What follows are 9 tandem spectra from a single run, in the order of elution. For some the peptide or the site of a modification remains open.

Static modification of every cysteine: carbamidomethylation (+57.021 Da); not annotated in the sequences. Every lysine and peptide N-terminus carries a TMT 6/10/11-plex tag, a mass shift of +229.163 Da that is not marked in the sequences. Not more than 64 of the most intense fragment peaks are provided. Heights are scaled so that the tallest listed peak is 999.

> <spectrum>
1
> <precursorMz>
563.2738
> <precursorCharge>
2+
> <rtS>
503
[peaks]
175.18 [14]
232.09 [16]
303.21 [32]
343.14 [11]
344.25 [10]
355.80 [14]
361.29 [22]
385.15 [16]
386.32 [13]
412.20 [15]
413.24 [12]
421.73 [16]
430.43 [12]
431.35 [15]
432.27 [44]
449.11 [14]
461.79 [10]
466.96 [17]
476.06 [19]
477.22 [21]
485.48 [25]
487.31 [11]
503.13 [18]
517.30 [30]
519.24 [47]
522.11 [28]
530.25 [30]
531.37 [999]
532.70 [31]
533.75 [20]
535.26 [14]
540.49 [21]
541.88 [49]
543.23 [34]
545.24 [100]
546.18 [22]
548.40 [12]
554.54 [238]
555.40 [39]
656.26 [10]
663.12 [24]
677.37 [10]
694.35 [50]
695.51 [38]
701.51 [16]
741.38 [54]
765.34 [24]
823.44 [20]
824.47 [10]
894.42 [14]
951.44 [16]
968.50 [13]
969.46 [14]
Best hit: unassigned
Neutral mass: 1124.533 Da

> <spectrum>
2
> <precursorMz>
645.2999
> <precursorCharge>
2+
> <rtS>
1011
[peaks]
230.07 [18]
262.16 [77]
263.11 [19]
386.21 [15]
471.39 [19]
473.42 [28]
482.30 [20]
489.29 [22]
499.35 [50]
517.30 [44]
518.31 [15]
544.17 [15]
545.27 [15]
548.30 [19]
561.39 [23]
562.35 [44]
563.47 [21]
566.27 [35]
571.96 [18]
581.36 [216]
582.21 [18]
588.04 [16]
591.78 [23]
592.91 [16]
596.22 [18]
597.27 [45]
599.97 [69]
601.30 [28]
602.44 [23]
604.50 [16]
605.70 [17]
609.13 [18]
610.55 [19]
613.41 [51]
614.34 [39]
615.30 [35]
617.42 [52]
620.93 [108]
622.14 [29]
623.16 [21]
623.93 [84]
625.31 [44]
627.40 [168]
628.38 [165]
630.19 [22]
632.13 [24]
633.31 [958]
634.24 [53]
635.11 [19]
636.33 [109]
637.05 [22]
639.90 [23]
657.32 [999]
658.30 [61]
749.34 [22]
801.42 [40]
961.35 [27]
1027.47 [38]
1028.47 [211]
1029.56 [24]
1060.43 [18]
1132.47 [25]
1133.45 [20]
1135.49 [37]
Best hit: GCADPACGPR (prob. 0.35)
Neutral mass: 1288.585 Da
Peaks accounted for: 489.29 y4 | 633.31 b4 | 634.24 b4 M+1 | 636.33 parent-H2O++ | 657.32 y6 | 658.30 y6 M+1 | 801.42 b6 | 961.35 b7

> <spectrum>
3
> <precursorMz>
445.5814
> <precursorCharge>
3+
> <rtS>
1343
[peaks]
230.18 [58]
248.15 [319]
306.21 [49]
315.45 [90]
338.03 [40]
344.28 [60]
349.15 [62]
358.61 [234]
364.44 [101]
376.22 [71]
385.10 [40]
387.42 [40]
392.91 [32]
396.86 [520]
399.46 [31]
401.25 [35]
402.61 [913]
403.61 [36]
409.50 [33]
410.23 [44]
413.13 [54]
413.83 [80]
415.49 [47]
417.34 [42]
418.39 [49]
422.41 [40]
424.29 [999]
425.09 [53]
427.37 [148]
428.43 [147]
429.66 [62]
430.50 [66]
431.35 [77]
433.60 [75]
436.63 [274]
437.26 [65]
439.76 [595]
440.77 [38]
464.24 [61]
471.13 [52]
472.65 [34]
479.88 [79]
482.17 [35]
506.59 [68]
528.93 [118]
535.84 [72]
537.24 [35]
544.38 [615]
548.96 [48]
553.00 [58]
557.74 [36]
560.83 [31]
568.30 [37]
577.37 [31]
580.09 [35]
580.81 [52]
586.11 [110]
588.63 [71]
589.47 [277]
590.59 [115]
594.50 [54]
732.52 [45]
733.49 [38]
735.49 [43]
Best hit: no confident match
Neutral mass: 1333.722 Da

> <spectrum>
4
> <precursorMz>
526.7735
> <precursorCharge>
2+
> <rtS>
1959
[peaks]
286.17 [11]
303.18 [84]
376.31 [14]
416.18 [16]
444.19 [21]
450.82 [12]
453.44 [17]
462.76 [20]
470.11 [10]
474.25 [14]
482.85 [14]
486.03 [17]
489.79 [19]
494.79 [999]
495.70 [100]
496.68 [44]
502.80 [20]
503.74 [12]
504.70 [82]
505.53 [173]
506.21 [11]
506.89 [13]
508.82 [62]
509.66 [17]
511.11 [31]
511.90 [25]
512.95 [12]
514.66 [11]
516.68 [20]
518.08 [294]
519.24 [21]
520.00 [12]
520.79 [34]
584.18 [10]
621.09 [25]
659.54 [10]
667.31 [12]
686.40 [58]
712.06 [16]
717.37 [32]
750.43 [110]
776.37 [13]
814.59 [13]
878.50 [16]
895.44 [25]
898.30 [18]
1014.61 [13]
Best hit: unknown
Neutral mass: 1051.532 Da

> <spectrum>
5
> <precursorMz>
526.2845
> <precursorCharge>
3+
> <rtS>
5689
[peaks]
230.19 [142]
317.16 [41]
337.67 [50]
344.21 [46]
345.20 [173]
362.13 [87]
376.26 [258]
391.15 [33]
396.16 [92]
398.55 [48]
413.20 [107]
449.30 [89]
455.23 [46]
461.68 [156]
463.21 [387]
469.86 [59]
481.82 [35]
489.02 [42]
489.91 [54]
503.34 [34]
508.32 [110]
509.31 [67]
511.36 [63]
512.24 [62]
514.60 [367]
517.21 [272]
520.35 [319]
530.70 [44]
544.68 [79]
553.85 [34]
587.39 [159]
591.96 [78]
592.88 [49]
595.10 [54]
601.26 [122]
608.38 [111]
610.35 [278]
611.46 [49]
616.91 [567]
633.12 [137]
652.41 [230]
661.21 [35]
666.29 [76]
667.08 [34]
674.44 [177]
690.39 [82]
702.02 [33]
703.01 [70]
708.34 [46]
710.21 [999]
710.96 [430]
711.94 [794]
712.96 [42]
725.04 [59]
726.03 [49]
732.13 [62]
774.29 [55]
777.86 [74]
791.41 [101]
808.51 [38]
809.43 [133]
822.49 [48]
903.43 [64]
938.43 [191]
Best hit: not identified
Neutral mass: 1575.832 Da

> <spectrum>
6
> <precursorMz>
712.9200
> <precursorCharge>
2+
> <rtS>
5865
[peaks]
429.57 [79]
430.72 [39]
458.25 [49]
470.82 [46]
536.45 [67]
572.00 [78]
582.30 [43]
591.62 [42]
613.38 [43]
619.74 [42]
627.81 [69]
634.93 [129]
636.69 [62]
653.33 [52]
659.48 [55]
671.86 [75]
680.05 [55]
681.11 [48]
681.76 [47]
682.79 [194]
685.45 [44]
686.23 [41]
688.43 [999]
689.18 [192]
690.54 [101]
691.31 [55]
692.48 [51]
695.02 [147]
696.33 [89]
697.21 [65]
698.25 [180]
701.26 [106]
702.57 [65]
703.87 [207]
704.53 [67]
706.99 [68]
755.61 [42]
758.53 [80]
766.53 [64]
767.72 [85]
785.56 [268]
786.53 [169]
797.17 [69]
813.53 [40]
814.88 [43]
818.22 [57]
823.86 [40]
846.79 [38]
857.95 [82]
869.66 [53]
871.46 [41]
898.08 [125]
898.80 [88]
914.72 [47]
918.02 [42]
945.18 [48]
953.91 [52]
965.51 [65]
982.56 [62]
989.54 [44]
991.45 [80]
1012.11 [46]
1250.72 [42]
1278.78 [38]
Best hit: no confident match
Neutral mass: 1423.825 Da

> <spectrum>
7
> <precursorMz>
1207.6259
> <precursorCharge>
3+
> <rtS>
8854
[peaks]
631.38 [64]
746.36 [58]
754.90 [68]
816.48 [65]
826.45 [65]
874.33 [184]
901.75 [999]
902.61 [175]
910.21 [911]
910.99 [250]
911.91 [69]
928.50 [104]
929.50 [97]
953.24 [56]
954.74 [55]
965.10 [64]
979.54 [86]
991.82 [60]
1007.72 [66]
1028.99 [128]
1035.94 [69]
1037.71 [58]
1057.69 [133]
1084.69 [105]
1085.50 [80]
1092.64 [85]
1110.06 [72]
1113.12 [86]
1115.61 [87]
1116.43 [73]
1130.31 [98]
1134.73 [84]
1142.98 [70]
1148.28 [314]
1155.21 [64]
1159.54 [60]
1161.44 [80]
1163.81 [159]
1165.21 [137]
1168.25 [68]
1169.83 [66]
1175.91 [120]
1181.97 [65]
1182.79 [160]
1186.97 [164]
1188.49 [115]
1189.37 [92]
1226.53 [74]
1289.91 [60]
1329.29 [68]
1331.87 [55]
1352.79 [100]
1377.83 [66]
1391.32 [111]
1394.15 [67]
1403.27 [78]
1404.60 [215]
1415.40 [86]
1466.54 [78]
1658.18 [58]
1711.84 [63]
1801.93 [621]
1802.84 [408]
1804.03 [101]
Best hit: none found
Neutral mass: 3619.856 Da

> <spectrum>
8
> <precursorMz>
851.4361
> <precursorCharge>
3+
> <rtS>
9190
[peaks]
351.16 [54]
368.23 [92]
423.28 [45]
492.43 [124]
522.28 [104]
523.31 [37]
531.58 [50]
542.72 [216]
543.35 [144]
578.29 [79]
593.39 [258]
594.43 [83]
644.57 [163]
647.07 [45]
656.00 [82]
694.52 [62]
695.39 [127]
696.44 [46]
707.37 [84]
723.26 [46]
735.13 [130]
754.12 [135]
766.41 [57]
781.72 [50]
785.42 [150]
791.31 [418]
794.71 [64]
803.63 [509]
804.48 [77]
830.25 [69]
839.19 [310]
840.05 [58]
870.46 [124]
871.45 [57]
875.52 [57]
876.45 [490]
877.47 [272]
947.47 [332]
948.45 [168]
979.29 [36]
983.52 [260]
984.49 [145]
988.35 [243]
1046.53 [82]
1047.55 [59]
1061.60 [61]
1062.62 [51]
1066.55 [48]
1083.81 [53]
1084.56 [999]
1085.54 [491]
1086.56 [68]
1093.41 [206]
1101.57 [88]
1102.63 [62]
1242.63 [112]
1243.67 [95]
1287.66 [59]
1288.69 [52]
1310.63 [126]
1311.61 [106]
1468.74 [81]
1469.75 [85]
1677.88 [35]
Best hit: not identified
Neutral mass: 2551.286 Da

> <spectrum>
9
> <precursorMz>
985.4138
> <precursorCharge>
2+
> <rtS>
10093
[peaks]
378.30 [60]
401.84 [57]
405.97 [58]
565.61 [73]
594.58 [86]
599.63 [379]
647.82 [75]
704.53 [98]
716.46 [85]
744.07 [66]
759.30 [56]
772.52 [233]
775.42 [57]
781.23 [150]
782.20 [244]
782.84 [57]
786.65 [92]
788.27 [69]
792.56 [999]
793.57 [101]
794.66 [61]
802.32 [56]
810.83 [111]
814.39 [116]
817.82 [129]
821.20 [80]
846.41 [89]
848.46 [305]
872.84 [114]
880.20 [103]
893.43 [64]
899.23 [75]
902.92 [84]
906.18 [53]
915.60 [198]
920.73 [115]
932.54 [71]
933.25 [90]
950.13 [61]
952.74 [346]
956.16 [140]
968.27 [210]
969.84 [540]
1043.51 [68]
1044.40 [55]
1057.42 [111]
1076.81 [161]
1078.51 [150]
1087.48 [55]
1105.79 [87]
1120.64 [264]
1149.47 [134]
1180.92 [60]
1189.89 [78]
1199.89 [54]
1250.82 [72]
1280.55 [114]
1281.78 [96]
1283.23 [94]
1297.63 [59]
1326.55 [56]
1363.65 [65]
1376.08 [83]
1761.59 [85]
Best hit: no confident match
Neutral mass: 1968.813 Da

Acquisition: Sample origin: Homo sapiens. Sample details: fraction: 5. Peptides were produced with trypsin as the protease. The instrument in this experiment was Orbitrap Fusion Lumos; ions were fragmented by CID. MS2 resolution: low (0.5 m/z tolerance).